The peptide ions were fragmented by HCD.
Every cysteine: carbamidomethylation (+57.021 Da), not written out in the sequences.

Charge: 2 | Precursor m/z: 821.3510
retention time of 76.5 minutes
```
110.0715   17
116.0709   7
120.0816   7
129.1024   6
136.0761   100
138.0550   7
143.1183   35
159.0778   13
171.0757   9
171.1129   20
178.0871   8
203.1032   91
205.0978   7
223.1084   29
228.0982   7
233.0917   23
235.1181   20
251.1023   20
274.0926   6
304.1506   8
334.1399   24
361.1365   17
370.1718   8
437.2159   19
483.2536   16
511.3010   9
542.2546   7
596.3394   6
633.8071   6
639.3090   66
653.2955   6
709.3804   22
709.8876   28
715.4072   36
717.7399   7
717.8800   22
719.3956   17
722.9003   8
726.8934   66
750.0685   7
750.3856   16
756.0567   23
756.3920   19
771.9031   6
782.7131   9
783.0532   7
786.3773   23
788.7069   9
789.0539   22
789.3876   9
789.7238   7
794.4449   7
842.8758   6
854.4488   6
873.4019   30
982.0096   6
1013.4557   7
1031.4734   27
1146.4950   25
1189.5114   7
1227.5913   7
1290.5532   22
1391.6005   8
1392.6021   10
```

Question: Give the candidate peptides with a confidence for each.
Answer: YSTGSDSASFPHTTPS - 0.90

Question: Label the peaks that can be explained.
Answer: 110.07: imm. H, 120.08: imm. F, 136.08: imm. Y, 159.08: internal-TG, 203.10: y2, 223.11: a2, 233.09: b2-H2O, 235.12: internal-PH, 251.10: b2, 304.15: y3, 334.14: b3-H2O, 361.14: internal-TGSD, 437.22: internal-PHTT, 542.25: y5, 639.31: y6, 786.38: y7, 873.40: y8, 1013.46: y10-H2O, 1031.47: y10, 1146.50: y11, 1290.55: y13, 1391.60: y14, 1392.60: y14 isotope

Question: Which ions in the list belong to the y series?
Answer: y2, y3, y5, y6, y7, y8, y10, y11, y13 and y14.

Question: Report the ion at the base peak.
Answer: The ion at m/z 136.0761 is imm. Y, corresponding to the immonium ion of tyrosine.

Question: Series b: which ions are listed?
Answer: b2.

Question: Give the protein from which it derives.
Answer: Poly(rC)-binding protein 2 (PCBP2, Q15366), residues 200 to 215.